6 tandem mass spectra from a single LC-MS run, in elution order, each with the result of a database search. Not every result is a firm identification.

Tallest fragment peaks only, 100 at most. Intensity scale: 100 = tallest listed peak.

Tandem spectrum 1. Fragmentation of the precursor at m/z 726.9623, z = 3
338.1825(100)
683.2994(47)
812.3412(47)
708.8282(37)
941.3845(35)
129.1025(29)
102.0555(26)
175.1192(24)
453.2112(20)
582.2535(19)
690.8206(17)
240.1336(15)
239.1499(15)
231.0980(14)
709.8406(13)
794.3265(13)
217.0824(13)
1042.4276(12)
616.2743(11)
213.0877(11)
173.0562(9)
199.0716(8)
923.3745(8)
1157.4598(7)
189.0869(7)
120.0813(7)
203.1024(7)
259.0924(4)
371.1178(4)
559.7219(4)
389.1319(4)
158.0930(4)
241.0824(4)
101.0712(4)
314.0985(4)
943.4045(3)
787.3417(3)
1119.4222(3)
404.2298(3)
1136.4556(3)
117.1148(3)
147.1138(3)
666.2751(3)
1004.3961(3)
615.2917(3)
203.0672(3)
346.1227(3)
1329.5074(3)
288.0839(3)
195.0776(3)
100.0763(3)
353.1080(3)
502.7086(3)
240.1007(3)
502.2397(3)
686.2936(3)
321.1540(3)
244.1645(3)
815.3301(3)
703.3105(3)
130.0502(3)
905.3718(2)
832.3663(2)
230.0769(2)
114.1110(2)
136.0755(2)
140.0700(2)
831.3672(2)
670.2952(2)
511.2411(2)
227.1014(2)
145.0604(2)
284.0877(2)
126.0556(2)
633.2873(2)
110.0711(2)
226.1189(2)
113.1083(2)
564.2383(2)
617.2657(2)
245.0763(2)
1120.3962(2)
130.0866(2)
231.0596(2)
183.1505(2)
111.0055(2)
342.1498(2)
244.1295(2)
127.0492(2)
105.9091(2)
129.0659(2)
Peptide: QKFNDSEGDDTEETEDYR picked at isotope +1
P(correct): 90%
Calculated mass: 2176.8669 Da
Bond coverage: 11 of 17
Marked peaks: 175.1192 y1; 338.1825 y2; 453.2112 y3; 582.2535 y4; 683.2994 y5; 342.1498 y5(2+); 812.3412 y6; 941.3845 y7; 1042.4276 y8; 1157.4598 y9; 1329.5074 y11; 404.2298 b3; 1136.4556 b10; 158.0930 y1-NH3; 321.1540 y2-NH3; 564.2383 y4-H2O; 666.2751 y5-NH3; 794.3265 y6-H2O; 923.3745 y7-H2O; 239.1499 b2-H2O; 240.1336 b2-NH3; 615.2917 b5-H2O; 616.2743 b5-NH3; 703.3105 b6-NH3; 831.3672 b7-H2O; 1004.3961 b9-NH3; 1119.4222 b10-NH3; 559.7219 b10-H2O(2+); 101.0712 a1; 145.0604 internal GD-CO; 173.0562 internal GD; 189.0869 internal SE-CO; 199.0716 internal SE-H2O; 203.0672 internal DS; 203.1024 internal TE-CO; 213.0877 internal TE-H2O; 217.0824 internal SE; 230.0769 internal ND; 231.0596 internal DD; 231.0980 internal TE; 241.0824 internal EE-H2O; 245.0763 internal ED; 259.0924 internal EE; 288.0839 internal GDD; 346.1227 internal DTE; 389.1319 internal DSEG; 102.0555 imm E; 120.0813 imm F; 136.0755 imm Y; 832.3663 b7-H2O isotope

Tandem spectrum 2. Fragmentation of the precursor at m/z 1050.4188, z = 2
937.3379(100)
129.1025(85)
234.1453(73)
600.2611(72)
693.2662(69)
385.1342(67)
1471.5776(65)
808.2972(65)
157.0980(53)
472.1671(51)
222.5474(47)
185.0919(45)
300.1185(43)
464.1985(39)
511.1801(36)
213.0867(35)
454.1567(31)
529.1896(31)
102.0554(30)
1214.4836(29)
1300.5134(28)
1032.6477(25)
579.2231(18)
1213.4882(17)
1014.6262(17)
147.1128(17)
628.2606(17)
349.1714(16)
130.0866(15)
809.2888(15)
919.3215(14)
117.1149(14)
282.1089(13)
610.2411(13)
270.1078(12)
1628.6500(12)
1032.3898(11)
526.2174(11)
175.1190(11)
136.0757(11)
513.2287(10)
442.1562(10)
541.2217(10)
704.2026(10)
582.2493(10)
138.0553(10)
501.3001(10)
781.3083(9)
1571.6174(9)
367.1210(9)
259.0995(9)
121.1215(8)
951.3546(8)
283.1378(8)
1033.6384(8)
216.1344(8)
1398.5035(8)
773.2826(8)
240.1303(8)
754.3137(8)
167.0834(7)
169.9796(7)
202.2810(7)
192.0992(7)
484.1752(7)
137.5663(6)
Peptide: SPDGDGVGNSYIEDNDDDSK picked at isotope +1
P(correct): 90%
Calculated mass: 2097.8247 Da
Bond coverage: 15 of 19
Marked peaks: 147.1128 y1; 234.1453 y2; 349.1714 y3; 464.1985 y4; 579.2231 y5; 693.2662 y6; 808.2972 y7; 937.3379 y8; 1213.4882 y10; 1300.5134 y11; 1471.5776 y13; 185.0919 b2; 300.1185 b3; 472.1671 b5; 529.1896 b6; 628.2606 b7; 129.1025 y1-H2O; 130.0866 y1-NH3; 216.1344 y2-H2O; 919.3215 y8-H2O; 167.0834 b2-H2O; 282.1089 b3-H2O; 454.1567 b5-H2O; 511.1801 b6-H2O; 610.2411 b7-H2O; 781.3083 b9-H2O; 1032.3898 b11-NH3; 157.0980 a2; 600.2611 a7; 213.0867 internal PD; 270.1078 internal PDG; 385.1342 internal PDGD; 442.1562 internal PDGDG; 541.2217 internal PDGDGV; 102.0554 imm E; 136.0757 imm Y; 1214.4836 y10 isotope

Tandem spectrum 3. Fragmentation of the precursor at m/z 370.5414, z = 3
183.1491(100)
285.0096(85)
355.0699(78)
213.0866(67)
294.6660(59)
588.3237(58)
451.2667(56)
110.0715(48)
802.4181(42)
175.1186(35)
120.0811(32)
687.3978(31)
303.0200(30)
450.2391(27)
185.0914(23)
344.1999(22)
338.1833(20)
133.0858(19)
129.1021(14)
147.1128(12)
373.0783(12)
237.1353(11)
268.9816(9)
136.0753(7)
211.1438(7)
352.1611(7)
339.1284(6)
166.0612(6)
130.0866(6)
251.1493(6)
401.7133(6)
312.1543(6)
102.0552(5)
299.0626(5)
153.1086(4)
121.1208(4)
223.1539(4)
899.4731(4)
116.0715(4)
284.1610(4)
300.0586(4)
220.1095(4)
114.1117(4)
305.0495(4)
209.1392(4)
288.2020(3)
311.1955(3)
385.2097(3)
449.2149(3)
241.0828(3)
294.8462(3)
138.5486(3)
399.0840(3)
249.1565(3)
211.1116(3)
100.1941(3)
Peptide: PIPDVHLYR
P(correct): 99%
Calculated mass: 1108.6029 Da
Bond coverage: 7 of 8
Marked peaks: 175.1186 y1; 338.1833 y2; 451.2667 y3; 588.3237 y4; 294.6660 y4(2+); 687.3978 y5; 344.1999 y5(2+); 802.4181 y6; 401.7133 y6(2+); 899.4731 y7; 450.2391 y7(2+); 211.1438 b2; 183.1491 a2; 185.0914 internal PD-CO; 209.1392 internal VH-CO; 213.0866 internal PD; 223.1539 internal HL-CO; 237.1353 internal VH; 251.1493 internal HL; 312.1543 internal PDV; 352.1611 internal DVH; 449.2149 internal PDVH; 110.0715 imm H; 136.0753 imm Y

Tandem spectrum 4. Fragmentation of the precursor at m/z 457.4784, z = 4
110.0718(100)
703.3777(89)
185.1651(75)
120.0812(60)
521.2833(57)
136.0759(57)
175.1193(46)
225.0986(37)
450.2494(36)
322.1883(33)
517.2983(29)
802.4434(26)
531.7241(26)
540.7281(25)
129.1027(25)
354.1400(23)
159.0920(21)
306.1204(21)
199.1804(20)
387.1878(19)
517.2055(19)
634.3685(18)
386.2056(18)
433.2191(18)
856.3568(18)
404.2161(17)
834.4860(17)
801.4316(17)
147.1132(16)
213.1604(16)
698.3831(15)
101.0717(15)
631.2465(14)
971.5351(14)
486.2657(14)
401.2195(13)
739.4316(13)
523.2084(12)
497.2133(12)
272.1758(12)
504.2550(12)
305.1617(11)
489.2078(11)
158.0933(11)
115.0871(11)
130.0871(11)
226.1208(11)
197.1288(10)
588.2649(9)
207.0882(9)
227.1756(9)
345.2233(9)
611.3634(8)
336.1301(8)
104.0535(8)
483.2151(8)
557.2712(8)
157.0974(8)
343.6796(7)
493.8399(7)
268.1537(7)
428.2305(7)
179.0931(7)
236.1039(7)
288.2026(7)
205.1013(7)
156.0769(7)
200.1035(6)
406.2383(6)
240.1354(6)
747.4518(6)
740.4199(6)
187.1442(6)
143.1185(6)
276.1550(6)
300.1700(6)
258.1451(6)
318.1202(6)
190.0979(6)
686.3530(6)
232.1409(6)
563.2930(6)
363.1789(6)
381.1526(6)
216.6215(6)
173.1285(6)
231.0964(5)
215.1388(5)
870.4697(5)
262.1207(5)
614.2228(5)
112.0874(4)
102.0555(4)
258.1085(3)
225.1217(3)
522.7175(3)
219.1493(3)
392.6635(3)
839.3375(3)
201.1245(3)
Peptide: HSEYNPQHSLLAQFR
P(correct): 99%
Calculated mass: 1825.8860 Da
Bond coverage: 12 of 14
Marked peaks: 175.1193 y1; 322.1883 y2; 450.2494 y3; 521.2833 y4; 634.3685 y5; 747.4518 y6; 834.4860 y7; 971.5351 y8; 225.0986 b2; 354.1400 b3; 517.2055 b4; 631.2465 b5; 856.3568 b7; 497.2133 b8(2+); 540.7281 b9(2+); 158.0933 y1-NH3; 305.1617 y2-NH3; 433.2191 y3-NH3; 504.2550 y4-NH3; 207.0882 b2-H2O; 336.1301 b3-H2O; 614.2228 b5-NH3; 839.3375 b7-NH3; 531.7241 b9-H2O(2+); 588.2649 b10-H2O(2+); 489.2078 a4; 173.1285 internal SL-CO; 199.1804 internal LL-CO; 200.1035 internal AQ; 201.1245 internal SL; 226.1208 internal PQ; 227.1756 internal LL; 363.1789 internal PQH; 563.2930 internal PQHSL; 101.0717 imm Q; 102.0555 imm E; 110.0718 imm H; 112.0874 imm R-NH3; 120.0812 imm F; 136.0759 imm Y

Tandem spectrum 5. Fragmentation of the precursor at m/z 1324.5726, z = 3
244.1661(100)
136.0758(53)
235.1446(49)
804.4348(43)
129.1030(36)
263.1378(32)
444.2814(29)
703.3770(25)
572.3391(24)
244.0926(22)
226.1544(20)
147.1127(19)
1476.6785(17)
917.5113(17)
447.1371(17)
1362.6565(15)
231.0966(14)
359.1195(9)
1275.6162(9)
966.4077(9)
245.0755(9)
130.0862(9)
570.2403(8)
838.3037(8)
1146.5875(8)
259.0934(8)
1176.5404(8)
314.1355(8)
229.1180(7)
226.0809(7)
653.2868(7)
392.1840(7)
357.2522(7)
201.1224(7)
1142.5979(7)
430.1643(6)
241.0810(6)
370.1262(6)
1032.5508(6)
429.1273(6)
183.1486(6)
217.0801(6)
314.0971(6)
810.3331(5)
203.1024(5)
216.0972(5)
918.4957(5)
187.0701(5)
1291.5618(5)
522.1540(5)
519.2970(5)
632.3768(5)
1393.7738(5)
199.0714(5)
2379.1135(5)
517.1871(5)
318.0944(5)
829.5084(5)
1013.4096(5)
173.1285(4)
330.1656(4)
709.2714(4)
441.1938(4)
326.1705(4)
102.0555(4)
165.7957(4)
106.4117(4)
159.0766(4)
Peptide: YVESDDEKPLDDETVN(deam)EDASNENSENDITMQSLPK
P(correct): 50%
Next best: YVESDDEKPLDDETVNEDASN(deam)ENSENDITMQSLPK (35%); YVESDDEKPLDDETVNEDASNENSENDITMQSLPK picked at isotope +1 (5%)
Marked peaks (best match): 147.1127 y1; 244.1661 y2; 357.2522 y3; 444.2814 y4; 572.3391 y5; 703.3770 y6; 804.4348 y7; 917.5113 y8; 1032.5508 y9; 1146.5875 y10; 1275.6162 y11; 1362.6565 y12; 1476.6785 y13; 263.1378 b2; 392.1840 b3; 709.2714 b6; 838.3037 b7; 966.4077 b8; 1176.5404 b10; 1291.5618 b11; 129.1030 y1-H2O; 130.0862 y1-NH3; 226.1544 y2-H2O; 810.3331 b14-NH3(2+); 235.1446 a2; 159.0766 internal AS; 173.1285 internal TV-CO; 187.0701 internal DA; 199.0714 internal ES-H2O; 201.1224 internal TV; 203.1024 internal ET-CO; 216.0972 internal QS; 217.0801 internal ES; 226.0809 internal NE-H2O; 229.1180 internal VE; 231.0966 internal ET; 244.0926 internal NE; 245.0755 internal DE; 318.0944 internal SDD; 326.1705 internal PLD; 330.1656 internal ETV; 359.1195 internal END; 447.1371 internal ESDD; 570.2403 internal PLDDE; 102.0555 imm E; 136.0758 imm Y

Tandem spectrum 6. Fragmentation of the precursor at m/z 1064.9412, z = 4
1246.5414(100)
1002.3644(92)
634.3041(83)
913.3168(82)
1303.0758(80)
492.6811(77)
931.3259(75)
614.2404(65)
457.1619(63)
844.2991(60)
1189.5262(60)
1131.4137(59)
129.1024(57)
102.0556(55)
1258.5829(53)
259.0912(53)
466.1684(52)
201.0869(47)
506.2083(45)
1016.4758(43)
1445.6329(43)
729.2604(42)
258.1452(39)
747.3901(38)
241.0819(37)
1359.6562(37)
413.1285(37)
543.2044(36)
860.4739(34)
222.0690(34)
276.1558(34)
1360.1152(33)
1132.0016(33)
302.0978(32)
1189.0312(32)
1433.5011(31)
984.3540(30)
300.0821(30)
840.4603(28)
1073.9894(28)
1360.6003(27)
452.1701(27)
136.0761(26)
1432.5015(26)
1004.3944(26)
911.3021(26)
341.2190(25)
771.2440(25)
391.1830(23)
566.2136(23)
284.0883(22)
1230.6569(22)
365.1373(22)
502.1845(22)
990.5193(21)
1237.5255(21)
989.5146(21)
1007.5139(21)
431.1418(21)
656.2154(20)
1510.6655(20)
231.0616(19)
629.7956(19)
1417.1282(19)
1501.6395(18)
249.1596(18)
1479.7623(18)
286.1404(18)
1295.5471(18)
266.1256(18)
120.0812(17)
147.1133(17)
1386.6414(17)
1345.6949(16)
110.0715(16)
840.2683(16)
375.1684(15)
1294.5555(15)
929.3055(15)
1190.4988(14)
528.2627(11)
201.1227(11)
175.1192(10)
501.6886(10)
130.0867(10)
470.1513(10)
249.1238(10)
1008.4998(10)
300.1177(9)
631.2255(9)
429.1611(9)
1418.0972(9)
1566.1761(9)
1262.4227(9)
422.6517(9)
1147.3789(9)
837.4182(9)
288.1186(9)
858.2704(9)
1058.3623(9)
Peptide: (carb)-M(ox)ESEGGADDSAEEGDLLDDDDNEDRGDDQLELIKDDEK
P(correct): 90%
Calculated mass: 4255.7102 Da
Bond coverage: 18 of 37
Marked peaks: 147.1133 y1; 276.1558 y2; 391.1830 y3; 506.2083 y4; 634.3041 y5; 747.3901 y6; 860.4739 y7; 989.5146 y8; 1230.6569 y10; 1345.6949 y11; 837.4182 y14(2+); 1016.4758 y17(2+); 1073.9894 y18(2+); 1189.0312 y20(2+); 1246.5414 y21(2+); 1303.0758 y22(2+); 1417.1282 y24(2+); 1445.6329 y25(2+); 129.1024 y1-H2O; 130.0867 y1-NH3; 258.1452 y2-H2O; 1237.5255 y21-H2O(2+); 1294.5555 y22-NH3(2+); 1501.6395 y26-NH3(2+); 1566.1761 y27-NH3(2+); 286.1404 internal GDL; 288.1186 internal SAE; 302.0978 internal ADD; 431.1418 internal EEGD; 102.0556 imm E; 990.5193 y8 isotope; 1189.5262 y20(2+) isotope

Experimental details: Biological source: Homo sapiens. Sample details: material: kidney tissue; method: LC-MS/MS, Q Exactive HF. enzyme=trypsin. Fragmentation type: HCD.